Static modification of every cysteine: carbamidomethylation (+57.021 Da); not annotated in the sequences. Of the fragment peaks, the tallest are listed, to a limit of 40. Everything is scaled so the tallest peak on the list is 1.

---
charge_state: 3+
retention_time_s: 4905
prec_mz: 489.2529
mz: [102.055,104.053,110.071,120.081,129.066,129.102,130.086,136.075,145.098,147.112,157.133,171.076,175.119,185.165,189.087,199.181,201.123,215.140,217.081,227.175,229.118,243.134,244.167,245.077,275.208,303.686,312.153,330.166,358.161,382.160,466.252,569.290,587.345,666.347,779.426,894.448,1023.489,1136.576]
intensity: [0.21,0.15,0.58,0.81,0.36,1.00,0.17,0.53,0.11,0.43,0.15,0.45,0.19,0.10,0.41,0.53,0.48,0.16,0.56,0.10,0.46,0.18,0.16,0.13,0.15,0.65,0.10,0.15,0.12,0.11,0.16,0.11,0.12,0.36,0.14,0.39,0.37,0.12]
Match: TDLLEDLDEFKK (firm, 99%)
Modified residues: none
Theoretical neutral mass: 1464.7348 Da
Precursor error: +1.4 ppm
Cleavages seen: 8 of 11
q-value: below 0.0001
Species: Streptococcus mutans
Order not shown by the fragments: T1-D2, D8-F10
Interpreted peaks: 102.06 = Imm-E, 120.08 = Imm-F, 129.10 = y1-18, 130.09 = y1-17, 147.11 = y1, 189.09 = a2, 217.08 = b2, 275.21 = y2, 312.15 = b3-18, 330.17 = b3, 358.16 = LED internal, 666.35 = y5, 779.43 = y6, 894.45 = y7, 1023.49 = y8, 1136.58 = y9

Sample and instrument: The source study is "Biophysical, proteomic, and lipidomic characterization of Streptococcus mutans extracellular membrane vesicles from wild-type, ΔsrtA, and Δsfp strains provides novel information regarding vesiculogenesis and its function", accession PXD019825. Organism of origin: Streptococcus mutans serotype C. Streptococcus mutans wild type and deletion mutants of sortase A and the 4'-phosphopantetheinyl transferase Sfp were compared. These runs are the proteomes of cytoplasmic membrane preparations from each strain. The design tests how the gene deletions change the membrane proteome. The sample: material: cytoplasmic membrane; medium: Terleckyj defined medium; genotype: wild type. The enzyme used for digestion was trypsin. Measured on Q Exactive HF.